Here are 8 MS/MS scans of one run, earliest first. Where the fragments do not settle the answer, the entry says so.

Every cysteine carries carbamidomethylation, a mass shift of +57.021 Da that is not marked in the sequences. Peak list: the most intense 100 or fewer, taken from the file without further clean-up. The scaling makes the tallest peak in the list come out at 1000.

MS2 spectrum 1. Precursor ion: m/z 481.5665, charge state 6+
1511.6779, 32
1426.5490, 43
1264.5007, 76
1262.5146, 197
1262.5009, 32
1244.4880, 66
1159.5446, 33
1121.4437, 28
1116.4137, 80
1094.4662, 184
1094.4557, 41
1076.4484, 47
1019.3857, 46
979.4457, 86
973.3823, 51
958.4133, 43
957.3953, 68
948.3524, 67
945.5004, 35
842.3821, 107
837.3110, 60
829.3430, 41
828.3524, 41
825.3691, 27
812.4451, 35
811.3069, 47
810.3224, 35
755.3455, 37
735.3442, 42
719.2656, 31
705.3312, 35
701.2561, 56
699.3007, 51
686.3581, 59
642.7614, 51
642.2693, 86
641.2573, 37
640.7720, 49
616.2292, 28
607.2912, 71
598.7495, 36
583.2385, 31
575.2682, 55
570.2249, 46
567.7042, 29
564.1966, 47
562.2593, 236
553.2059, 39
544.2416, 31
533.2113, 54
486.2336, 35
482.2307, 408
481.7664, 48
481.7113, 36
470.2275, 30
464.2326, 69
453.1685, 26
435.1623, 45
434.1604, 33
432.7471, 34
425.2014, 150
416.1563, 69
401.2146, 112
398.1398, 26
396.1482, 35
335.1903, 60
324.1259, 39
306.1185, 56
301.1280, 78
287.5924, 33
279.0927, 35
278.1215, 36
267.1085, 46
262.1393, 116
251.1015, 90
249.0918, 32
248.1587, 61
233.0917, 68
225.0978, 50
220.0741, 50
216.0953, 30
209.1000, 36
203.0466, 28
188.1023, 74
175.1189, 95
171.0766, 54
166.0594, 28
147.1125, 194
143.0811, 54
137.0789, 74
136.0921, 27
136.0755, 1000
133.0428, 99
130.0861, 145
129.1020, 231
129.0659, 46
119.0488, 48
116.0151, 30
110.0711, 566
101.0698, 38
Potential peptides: unknown

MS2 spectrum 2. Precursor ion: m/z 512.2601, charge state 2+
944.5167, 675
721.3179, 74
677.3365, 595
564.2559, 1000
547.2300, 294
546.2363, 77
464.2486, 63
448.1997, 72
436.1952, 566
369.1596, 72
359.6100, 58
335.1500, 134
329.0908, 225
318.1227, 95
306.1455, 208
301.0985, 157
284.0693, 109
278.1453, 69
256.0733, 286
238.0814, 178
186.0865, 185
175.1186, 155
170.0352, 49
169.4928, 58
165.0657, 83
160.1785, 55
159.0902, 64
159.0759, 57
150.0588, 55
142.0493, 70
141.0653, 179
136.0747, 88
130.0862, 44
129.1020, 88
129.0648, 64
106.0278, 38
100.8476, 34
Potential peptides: unknown

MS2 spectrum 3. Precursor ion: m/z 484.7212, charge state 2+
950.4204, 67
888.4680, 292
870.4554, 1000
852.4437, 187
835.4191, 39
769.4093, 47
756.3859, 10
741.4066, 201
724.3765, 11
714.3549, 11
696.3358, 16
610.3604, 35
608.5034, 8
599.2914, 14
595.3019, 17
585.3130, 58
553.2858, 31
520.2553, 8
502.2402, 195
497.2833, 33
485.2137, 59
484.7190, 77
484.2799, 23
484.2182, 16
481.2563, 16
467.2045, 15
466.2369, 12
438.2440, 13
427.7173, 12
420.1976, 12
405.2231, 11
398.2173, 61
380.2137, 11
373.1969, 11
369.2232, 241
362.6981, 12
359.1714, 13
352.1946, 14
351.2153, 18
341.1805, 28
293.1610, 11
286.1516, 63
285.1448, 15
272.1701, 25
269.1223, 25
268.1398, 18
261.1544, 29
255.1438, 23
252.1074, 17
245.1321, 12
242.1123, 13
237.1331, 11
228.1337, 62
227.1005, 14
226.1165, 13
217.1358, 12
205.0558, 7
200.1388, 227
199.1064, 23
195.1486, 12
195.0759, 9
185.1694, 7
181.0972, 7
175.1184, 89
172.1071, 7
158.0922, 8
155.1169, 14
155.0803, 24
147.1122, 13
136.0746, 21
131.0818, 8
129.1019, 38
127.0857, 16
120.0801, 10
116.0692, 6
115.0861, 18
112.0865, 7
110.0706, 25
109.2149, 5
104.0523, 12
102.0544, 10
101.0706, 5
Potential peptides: none found

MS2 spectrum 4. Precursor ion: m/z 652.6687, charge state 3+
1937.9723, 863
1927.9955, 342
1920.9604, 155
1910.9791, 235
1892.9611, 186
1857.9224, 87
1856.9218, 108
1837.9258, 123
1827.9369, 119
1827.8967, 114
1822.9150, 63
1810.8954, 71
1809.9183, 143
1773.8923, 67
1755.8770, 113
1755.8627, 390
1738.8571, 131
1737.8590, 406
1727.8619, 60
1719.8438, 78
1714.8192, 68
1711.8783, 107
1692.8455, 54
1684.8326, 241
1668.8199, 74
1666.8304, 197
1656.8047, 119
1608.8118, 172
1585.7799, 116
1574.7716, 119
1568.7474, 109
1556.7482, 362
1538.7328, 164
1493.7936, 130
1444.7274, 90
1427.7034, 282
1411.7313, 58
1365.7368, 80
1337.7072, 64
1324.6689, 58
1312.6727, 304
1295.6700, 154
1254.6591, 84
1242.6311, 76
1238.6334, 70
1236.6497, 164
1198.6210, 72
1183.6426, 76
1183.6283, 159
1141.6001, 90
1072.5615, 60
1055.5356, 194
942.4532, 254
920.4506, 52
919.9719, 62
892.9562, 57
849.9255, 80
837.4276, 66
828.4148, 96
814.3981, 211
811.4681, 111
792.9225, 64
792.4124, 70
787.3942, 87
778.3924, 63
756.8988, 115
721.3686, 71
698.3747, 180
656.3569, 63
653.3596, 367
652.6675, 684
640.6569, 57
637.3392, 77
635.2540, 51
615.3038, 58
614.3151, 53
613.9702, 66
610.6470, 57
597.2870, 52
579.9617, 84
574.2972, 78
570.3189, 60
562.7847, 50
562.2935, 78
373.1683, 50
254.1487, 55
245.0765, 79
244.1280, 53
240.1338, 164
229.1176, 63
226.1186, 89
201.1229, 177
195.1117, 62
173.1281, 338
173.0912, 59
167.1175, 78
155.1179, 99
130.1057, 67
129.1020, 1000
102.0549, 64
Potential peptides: not identified

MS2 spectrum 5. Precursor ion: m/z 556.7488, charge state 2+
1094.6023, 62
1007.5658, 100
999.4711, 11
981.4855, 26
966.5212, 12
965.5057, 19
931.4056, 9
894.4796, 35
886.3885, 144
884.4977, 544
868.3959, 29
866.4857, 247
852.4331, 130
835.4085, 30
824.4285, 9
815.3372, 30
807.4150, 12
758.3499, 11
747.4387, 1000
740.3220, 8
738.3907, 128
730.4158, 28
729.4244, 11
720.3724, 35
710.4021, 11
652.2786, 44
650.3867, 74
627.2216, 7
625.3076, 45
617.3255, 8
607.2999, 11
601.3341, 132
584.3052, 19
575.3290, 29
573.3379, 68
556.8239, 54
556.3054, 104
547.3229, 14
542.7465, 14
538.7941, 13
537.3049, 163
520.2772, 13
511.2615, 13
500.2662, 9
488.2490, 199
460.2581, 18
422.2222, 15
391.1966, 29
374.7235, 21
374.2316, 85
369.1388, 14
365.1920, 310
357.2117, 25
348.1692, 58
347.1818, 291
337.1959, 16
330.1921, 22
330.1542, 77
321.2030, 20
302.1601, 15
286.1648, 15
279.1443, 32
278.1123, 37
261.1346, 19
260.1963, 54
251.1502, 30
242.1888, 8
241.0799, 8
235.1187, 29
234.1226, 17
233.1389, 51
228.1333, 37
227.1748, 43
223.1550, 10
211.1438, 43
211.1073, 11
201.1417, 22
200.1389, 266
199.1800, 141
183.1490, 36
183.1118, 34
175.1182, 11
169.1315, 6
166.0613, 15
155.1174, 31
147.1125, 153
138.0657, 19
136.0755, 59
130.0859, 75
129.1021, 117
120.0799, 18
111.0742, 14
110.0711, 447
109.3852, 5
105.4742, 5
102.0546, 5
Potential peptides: no peptide assigned

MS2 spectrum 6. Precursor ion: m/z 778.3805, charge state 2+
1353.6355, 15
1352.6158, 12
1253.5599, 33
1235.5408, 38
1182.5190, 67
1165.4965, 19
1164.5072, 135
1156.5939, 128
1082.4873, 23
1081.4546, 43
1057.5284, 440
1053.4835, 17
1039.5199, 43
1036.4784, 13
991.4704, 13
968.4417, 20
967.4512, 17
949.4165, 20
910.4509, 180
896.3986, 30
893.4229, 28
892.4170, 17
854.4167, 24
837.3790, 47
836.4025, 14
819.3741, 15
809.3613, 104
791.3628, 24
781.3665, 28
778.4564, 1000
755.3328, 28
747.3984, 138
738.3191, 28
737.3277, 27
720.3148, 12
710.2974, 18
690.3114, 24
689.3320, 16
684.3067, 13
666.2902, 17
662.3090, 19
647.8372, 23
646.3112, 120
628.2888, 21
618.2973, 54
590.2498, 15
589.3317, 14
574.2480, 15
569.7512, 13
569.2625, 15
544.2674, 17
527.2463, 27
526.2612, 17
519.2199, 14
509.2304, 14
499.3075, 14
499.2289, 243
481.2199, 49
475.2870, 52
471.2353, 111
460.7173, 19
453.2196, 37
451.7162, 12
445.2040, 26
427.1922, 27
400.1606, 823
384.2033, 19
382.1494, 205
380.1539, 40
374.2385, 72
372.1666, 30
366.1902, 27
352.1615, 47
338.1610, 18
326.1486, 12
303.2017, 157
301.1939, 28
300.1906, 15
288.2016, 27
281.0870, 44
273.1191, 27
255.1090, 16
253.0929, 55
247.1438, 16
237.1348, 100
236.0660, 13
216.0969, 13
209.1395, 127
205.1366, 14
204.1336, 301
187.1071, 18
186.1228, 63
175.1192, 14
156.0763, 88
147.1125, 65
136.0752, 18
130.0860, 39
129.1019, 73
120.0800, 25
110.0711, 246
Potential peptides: unidentified

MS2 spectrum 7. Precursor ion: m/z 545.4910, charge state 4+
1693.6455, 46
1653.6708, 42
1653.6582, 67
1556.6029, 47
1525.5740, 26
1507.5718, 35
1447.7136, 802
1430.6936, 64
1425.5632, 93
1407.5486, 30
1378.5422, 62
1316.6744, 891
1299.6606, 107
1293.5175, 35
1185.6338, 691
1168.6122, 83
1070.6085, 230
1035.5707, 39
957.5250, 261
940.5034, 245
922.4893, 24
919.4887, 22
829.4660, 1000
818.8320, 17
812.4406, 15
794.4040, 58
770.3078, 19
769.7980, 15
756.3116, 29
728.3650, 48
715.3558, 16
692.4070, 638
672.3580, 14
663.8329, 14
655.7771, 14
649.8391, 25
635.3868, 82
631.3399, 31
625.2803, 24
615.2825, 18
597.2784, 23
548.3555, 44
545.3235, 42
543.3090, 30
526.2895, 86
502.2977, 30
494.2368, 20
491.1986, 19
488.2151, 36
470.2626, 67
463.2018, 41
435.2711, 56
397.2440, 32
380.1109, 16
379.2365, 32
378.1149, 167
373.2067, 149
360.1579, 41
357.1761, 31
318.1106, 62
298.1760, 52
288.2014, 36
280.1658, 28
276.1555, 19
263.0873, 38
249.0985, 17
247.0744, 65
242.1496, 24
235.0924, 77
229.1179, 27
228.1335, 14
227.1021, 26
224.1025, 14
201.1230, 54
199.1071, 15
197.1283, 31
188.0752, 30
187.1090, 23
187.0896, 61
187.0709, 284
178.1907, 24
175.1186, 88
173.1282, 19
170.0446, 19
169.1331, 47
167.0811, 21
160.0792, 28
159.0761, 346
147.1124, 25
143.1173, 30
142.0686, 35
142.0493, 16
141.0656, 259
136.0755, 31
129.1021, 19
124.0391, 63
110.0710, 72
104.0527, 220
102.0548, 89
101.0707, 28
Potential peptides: none found

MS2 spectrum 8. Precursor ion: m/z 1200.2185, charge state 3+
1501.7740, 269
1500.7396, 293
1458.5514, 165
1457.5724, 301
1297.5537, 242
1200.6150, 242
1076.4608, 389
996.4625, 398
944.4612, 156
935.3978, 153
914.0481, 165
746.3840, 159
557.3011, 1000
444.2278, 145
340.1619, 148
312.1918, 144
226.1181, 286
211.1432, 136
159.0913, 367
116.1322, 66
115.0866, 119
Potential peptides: no reliable match

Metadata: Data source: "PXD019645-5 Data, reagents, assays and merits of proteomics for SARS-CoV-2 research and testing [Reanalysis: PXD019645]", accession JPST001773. Proteins were subjected to digestion with trypsin. Spectra from Orbitrap Fusion Lumos.